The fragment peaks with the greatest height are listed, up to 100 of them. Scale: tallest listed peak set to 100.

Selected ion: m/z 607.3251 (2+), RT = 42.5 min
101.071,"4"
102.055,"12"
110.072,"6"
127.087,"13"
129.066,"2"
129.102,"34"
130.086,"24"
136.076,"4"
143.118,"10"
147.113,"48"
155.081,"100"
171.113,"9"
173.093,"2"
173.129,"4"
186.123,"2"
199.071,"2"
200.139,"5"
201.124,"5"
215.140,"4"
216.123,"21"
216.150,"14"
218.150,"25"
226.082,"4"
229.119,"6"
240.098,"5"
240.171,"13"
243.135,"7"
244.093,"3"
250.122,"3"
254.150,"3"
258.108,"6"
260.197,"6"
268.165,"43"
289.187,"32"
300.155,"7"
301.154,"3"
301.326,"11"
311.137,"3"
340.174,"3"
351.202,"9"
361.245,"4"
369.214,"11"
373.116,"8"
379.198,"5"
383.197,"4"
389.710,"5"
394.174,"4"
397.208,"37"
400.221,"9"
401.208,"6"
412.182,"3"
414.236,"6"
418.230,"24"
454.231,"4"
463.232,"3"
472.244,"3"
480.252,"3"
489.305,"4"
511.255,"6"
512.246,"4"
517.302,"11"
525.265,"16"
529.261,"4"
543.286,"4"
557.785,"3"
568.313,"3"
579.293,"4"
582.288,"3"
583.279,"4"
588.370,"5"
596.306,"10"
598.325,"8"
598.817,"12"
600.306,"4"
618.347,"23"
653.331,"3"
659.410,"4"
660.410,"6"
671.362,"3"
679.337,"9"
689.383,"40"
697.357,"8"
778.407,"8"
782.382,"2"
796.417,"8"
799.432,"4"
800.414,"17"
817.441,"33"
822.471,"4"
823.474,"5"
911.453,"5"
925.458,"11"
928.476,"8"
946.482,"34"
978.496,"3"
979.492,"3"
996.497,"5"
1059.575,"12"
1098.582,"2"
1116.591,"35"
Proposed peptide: PGLEQATVEAAK [almost certain, 99%]
Modifications: none; Chemical formula: C52H88N14O19; Share of listed intensity explained: 79%; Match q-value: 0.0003
Peak assignments:
147.113,y1 +K
218.150,y2 +A
289.187,y3 +A
418.230,y4 +E
517.302,y5 +V
618.347,y6 +T
689.383,y7 +A
817.441,y8 +Q
946.482,y9 +E
1059.575,y10 +L
1116.591,y11 +G
155.081,b2 +PG
268.165,b3 +L
397.208,b4 +E
525.265,b5 +Q
596.306,b6 +A
697.357,b7 +T
796.417,b8 +V
925.458,b9 +E
996.497,b10 +A
129.102,y1-H2O
130.086,y1-NH3
200.139,y2-H2O
201.124,y2-NH3
400.221,y4-H2O
401.208,y4-NH3
799.432,y8-H2O
800.414,y8-NH3
928.476,y9-H2O
1098.582,y11-H2O
379.198,b4-H2O
679.337,b7-H2O
778.407,b8-H2O
978.496,b10-H2O
127.087,a2
240.171,a3
369.214,a4
568.313,a6
598.325,prec-H2O++
598.817,prec-NH3++
143.118,internal-GL-CO
171.113,internal-GL
173.093,internal-AT
215.140,internal-LE-CO
229.119,internal-VE
240.098,internal-EQ-H2O
243.135,internal-LE
258.108,internal-EQ
300.155,internal-GLE
101.071,immonium Q
102.055,immonium E
979.492,b10-H2O isotope

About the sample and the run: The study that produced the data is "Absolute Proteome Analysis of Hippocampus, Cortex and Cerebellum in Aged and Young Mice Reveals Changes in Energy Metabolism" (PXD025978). This sample is of Mus musculus origin. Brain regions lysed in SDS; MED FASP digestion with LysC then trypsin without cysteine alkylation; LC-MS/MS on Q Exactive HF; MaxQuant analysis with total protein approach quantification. Digest: trypsin. These are HCD spectra acquired on Q Exactive HF.